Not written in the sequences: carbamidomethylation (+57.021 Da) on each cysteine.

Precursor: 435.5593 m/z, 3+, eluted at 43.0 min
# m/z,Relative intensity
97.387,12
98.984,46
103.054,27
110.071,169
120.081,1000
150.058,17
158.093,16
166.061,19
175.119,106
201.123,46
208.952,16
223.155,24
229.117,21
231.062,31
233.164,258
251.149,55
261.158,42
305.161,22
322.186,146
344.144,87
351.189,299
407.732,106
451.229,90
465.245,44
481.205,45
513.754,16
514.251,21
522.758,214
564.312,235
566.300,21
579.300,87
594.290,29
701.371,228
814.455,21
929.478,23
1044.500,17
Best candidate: FLDDIHLEFR
How sure: secure
Modified residues: none | Molecular formula: C61H89N15O17 | Theoretical neutral mass: 1303.6561 Da | Mass error: -0.0 ppm | Backbone bonds with an ion: 9 of 9 | Precursor neutral mass: 1303.656 Da | Stretches of unproven order: none
Peak assignments:
ion	m/z
y1	175.119
y2	322.186
y3	451.229
y4	564.312
y5	701.371
y5 2+	351.189
y6	814.455
y6 2+	407.732
y7	929.478
y7 2+	465.245
y8	1044.500
y8 2+	522.758
y9 2+	579.300
b2	261.158
y1-NH3	158.093
y2-NH3	305.161
y8-H2O 2+	513.754
a2	233.164
internal-LD-CO	201.123
internal-IH-CO	223.155
internal-LD	229.117
internal-DD	231.062
internal-IH	251.149
internal-LDD	344.144
internal-DDIH	481.205
imm(H)	110.071
imm(F)	120.081
y8-H2O 2+ 13C	514.251

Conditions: Conditions of this sample: material: salivary glands (mature females); extract: soluble protein, trypsin digest. Proteins were subjected to digestion with trypsin. Tandem mass spectra were obtained on Q Exactive Plus.